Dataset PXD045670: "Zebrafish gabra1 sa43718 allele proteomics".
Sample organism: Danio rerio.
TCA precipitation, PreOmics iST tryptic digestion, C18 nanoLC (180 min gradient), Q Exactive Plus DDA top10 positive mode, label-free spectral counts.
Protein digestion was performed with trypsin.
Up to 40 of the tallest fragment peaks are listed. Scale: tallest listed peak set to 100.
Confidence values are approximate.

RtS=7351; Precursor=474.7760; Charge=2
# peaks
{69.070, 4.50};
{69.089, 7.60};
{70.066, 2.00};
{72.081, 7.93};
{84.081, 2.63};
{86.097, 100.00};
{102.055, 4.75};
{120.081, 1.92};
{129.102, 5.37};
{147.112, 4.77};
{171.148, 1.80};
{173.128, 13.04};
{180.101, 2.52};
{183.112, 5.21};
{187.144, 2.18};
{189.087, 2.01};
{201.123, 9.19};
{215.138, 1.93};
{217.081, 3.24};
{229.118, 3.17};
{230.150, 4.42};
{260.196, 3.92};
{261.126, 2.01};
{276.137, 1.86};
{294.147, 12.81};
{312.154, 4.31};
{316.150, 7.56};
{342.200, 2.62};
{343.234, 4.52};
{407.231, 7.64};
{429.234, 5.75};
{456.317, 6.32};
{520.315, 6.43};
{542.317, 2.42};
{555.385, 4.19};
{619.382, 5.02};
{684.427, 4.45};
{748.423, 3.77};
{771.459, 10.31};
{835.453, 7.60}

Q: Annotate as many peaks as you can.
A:
immonium V 72.081
immonium K-17 84.081
immonium L/I 86.097
immonium E 102.055
y_1-18 129.102
y_1 147.112
a_2 173.128
b_2-18 183.112
internal-SE-28 189.087
b_2 201.123
internal-SE 217.081
internal-EV 229.118
y_2-64 230.150
internal-LM[+15.9949] 261.126
y_2-18 276.137
y_2 294.147
b_3-18 312.154
internal-SEV 316.150
internal-EVL 342.200
y_3-64 343.234
y_3 407.231
b_4 429.234
y_4-64 456.317
y_4 520.315
b_5 542.317
y_5-64 555.385
y_5 619.382
y_6-64 684.427
y_6 748.423
y_7-64 771.459
y_7 835.453

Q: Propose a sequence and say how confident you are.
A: ISEVLLM[+15.9949]K (very high, 99%)

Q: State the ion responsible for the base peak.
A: The signal at m/z 86.097 is annotated immonium L/I: the immonium ion of leucine or isoleucine.